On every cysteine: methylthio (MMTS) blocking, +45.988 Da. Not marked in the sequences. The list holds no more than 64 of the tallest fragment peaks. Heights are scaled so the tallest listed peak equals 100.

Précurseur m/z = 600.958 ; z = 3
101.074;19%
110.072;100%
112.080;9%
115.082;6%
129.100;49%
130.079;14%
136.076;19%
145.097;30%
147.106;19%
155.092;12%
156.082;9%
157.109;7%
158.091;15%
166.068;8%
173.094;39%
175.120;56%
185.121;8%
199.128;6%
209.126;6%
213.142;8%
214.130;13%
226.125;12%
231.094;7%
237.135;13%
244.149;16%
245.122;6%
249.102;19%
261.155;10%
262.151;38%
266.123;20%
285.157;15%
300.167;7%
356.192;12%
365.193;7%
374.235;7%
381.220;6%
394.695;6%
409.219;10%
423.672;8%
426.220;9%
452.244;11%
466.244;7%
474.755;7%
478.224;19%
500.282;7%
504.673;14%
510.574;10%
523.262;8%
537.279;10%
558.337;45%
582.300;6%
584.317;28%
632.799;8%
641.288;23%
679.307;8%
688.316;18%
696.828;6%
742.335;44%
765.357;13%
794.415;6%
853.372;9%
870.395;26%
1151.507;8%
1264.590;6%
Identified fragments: y1 (175.120) | y2 (262.151) | y4 (478.224) | y5 (641.288) | y6 (742.335) | y7 (870.395) | y10 (1151.507) | y11 (1264.590) | y11++ (632.799) | y12++ (696.828) | y13++ (765.357) | y13+++ (510.574) | b2 (173.094) | b4 (409.219) | b5 (537.279) | b8 (794.415) | b9++ (466.244) | y1-H2O (157.109) | y1-NH3 (158.091) | y2-NH3 (245.122) | y7-NH3 (853.372) | y12-NH3++ (688.316) | a2 (145.097) | internal VH (237.135) | internal HQ (266.123) | internal VHQ (365.193) | imm H (110.072) | imm Y (136.076)
Top candidate: TAVHQLSGHQTYSESR
Assignment confidence: 0.99
Mods: none
Monoisotopic mass: 1799.8551 Da
Cleavages seen: 12 of 15
Observed mass: 1799.852 Da

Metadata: The sample was obtained from Solanum tuberosum. Conditions of this sample: material: tuber tissue. The protease here was trypsin. Note that the instrument was Q Exactive.